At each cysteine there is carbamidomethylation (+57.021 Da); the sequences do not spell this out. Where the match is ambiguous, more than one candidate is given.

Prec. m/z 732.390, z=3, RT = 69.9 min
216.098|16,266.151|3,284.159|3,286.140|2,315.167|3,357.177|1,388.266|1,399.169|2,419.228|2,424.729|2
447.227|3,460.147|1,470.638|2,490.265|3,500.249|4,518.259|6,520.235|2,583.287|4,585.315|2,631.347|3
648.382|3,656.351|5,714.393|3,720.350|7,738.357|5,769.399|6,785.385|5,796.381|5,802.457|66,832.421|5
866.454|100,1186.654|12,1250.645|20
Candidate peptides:
1. TNVPSVYAIGDLVPGPM[Oxidation]LAHK (high)
Modified residues: oxidation on M17
Calculated monoisotopic mass: 2194.1456 Da
Share of listed intensity explained: 83%
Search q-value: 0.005
Source protein: Dihydrolipoyl dehydrogenase (CHLRE_18g749847v5, A8J1T4)
Measured neutral mass: 2194.148 Da
Fragment matches:
216.098: b2+
266.151: int VPS-H2O
284.159: int VPS
286.140: int IGD
315.167: b3+
357.177: int AIGD
399.169: int PGPM[Oxidation]
518.259: int PSVYA
583.287: int PGPM[Oxidation]LA
631.347: int PSVYAI
648.382: y6-CH4SO+
769.399: y7+
802.457: y8-CH4SO+
832.421: b8+
866.454: y8+
1186.654: y12-CH4SO+
1250.645: y12+

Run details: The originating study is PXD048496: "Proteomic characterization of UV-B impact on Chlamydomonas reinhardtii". Source species: Chlamydomonas reinhardtii. Sample details: material: cells, membrane-enriched pellet; treatment: control (UV-B blocked); time: 16 h; medium: High Salt Medium. Enzymatic digestion was performed using trypsin. Instrument: Q Exactive HF.